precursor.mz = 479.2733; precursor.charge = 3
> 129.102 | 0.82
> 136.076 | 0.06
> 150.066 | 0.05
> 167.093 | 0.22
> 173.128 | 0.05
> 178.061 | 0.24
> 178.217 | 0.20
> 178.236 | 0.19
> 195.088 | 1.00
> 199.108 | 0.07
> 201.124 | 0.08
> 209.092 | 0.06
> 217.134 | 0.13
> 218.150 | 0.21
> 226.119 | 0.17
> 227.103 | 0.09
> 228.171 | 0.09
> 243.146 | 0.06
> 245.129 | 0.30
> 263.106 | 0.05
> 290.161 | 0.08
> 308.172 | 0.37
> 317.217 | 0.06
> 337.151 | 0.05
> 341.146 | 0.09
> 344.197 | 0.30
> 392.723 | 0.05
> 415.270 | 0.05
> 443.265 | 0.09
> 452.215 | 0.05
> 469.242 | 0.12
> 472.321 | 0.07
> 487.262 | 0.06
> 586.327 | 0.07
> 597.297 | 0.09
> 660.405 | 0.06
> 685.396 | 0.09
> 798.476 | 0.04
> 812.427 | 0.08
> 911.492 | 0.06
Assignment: GHLPENKPFVVKA
Conf.: high
Modifications: none; Precursor mass error: -0.2 ppm; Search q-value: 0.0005; Precursor neutral mass: 1434.798 Da; Order taken from the database: G1-H2, P4-K7, P8-V10, K12-A13
Interpreted peaks:
> 129.102 | 0.82 unknown
> 136.076 | 0.06 unknown
> 150.066 | 0.05 unknown
> 167.093 | 0.22 a2
> 173.128 | 0.05 unknown
> 178.061 | 0.24 unknown
> 178.217 | 0.20 unknown
> 178.236 | 0.19 unknown
> 195.088 | 1.00 b2
> 199.108 | 0.07 unknown
> 201.124 | 0.08 y2-NH3
> 209.092 | 0.06 unknown
> 217.134 | 0.13 unknown
> 218.150 | 0.21 y2
> 226.119 | 0.17 unknown
> 227.103 | 0.09 unknown
> 228.171 | 0.09 unknown
> 243.146 | 0.06 unknown
> 245.129 | 0.30 unknown
> 263.106 | 0.05 unknown
> 290.161 | 0.08 b3-H2O
> 308.172 | 0.37 b3
> 317.217 | 0.06 y3
> 337.151 | 0.05 unknown
> 341.146 | 0.09 internal PEN
> 344.197 | 0.30 internal PFV
> 392.723 | 0.05 unknown
> 415.270 | 0.05 unknown
> 443.265 | 0.09 y8-NH3^2+
> 452.215 | 0.05 unknown
> 469.242 | 0.12 internal PENK
> 472.321 | 0.07 unknown
> 487.262 | 0.06 unknown
> 586.327 | 0.07 unknown
> 597.297 | 0.09 unknown
> 660.405 | 0.06 y6
> 685.396 | 0.09 unknown
> 798.476 | 0.04 unknown
> 812.427 | 0.08 unknown
> 911.492 | 0.06 unknown

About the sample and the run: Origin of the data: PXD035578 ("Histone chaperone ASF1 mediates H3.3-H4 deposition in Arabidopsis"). This sample is of Arabidopsis thaliana origin. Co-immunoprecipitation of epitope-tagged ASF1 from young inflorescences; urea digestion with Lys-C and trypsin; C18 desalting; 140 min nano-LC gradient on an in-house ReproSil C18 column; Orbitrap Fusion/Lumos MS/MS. Sample conditions: strain: Col-0; method: IP-MS, 140 min gradient, Orbitrap. Proteolytic enzyme: trypsin. Fragmentation was carried out by HCD.